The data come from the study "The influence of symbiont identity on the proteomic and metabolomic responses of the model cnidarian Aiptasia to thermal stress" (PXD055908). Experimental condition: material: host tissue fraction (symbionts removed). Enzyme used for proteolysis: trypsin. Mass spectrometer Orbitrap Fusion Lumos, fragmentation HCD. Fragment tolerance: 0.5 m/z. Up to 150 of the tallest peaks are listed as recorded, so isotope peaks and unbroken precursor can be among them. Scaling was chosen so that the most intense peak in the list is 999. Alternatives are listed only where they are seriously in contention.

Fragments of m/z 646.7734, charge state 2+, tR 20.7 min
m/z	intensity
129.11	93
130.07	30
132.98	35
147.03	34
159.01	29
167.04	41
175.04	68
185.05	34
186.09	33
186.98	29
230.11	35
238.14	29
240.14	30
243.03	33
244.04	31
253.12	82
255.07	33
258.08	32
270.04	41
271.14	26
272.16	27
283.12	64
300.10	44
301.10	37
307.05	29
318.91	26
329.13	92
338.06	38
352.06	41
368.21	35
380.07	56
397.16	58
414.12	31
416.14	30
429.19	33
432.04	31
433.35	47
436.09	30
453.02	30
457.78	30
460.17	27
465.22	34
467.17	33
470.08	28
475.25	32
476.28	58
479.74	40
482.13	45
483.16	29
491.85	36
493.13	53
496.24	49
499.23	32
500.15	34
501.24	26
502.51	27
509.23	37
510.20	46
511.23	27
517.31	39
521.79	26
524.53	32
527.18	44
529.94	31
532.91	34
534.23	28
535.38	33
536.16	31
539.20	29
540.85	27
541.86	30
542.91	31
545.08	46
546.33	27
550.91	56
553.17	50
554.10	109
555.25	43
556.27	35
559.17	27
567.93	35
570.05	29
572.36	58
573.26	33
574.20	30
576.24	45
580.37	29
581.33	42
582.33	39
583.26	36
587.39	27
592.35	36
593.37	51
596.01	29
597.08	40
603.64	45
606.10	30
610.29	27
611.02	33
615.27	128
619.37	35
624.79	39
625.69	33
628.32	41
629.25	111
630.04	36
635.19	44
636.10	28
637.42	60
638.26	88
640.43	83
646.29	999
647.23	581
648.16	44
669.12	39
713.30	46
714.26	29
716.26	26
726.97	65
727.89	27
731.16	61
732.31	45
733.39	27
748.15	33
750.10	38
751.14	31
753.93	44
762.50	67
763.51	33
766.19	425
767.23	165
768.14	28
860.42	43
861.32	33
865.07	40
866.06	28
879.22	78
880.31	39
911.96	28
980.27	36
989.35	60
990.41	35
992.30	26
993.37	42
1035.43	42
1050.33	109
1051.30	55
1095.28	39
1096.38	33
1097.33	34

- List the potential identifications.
  #1 GGQGNLPDSC[Carbamidomethyl]C[Carbamidomethyl]K: 99%

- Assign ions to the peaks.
  - 147.03: y1
- 307.05: y2
- 467.17: y3
- 554.10: y4
- 669.12: y5
- 766.19: y6
- 879.22: y7
- 993.37: y8
- 1050.33: y9
- 243.03: b3
- 300.10: b4
- 414.12: b5
- 527.18: b6
- 129.11: y1-H2O
- 748.15: y6-H2O
- 283.12: b4-NH3
- 397.16: b5-NH3
- 509.23: b6-H2O
- 510.20: b6-NH3
- 555.25: y4+i
- 767.23: y6+i
- 880.31: y7+i
- 1051.30: y9+i

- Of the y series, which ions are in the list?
  y1, y2, y3, y4, y5, y6, y7, y8 and y9.

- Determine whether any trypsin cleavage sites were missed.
  Zero.

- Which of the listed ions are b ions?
  b3, b4, b5 and b6.